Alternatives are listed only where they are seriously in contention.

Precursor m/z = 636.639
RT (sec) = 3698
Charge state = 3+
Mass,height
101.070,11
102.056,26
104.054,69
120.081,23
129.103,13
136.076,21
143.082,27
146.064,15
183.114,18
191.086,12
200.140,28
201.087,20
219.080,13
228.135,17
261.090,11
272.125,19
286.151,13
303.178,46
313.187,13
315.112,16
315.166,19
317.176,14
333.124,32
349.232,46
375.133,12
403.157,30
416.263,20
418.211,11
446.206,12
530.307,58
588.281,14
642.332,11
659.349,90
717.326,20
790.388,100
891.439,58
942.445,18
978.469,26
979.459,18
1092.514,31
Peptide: MSNLAAEVNSTMENIGAR
Probability correct: 99%
Modifications: none
Elemental formula: C76H130N24O29S2
Calculated mass: 1906.8877 Da
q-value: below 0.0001
Fragment annotation:
immonium E 102.056
immonium M 104.054
int(AA) 143.082
a2 191.086
int(NL-CO) 200.140
int(AE) 201.087
b2 219.080
int(NL) 228.135
int(ME) 261.090
int(AAE) 272.125
y3-NH3 286.151
y3 303.178
b3-H2O 315.112
int(SNL) 315.166
b3 333.124
int(MEN) 375.133
y4 416.263
a4 418.211
b4 446.206
y5 530.307
b6 588.281
y6 659.349
b7 717.326
y7 790.388
y8 891.439
y9 978.469
y10 1092.514

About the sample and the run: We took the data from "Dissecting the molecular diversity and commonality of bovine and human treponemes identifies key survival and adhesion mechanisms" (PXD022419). The sample: material: cell pellet. Digestion was done with trypsin. Data acquired on Q Exactive.